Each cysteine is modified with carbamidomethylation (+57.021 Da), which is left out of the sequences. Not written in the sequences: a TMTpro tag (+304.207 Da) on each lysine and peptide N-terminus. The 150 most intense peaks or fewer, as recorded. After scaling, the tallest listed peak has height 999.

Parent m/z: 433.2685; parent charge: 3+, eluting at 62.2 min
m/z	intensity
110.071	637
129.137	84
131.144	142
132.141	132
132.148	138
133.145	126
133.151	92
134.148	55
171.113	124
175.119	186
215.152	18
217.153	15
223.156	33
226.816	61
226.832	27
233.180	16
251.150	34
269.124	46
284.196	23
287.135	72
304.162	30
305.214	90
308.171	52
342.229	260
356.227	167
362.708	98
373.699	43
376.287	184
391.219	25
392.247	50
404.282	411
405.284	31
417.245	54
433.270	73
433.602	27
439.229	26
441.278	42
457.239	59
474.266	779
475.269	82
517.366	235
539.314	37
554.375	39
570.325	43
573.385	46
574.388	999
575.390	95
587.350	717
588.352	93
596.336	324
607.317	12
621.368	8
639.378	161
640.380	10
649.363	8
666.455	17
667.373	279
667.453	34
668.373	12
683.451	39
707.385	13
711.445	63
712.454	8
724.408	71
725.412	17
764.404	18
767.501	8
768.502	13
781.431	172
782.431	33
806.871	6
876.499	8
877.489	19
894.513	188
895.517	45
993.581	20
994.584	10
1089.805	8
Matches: {"VLGHLGLER": "99%"}
PTMs: only the fixed ones; Formula: C52[13C]7H101N15[15N]2O15; Theoretical neutral mass: 1296.7839 Da; Bonds covered: 8 of 8; Residues the ladder does not order: none
Peaks accounted for: Imm-H 110.071; reporter 129.137; reporter 131.144; reporter 132.141; reporter 132.148; reporter 133.145; reporter 133.151; reporter 134.148; internal LG 171.113; y1 175.119; internal HL-CO 223.156; internal HL 251.150; internal LGL 284.196; y2-NH3 287.135; y2 304.162; intact tag 305.214; internal LGH 308.171; b4^2 356.227; y6^2 362.708; a1 376.287; y7^2 391.219; b1 404.282; b1 M+1 405.284; y3 417.245; prec^3 433.270; prec^3 M+1 433.602; b6^2 441.278; y4-NH3 457.239; y4 474.266; y4 M+1 475.269; b2 517.366; y5-NH3 570.325; b3 574.388; b3 M+1 575.390; y5 587.350; y5 M+1 588.352; a4 683.451; y6-NH3 707.385; b4 711.445; b4 M+1 712.454; y6 724.408; y6 M+1 725.412; y7-NH3 764.404; y7 781.431; y7 M+1 782.431; y8-H2O 876.499; y8-NH3 877.489; y8 894.513; y8 M+1 895.517

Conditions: Digestion was done with trypsin. The measurements were made on Orbitrap Fusion Lumos.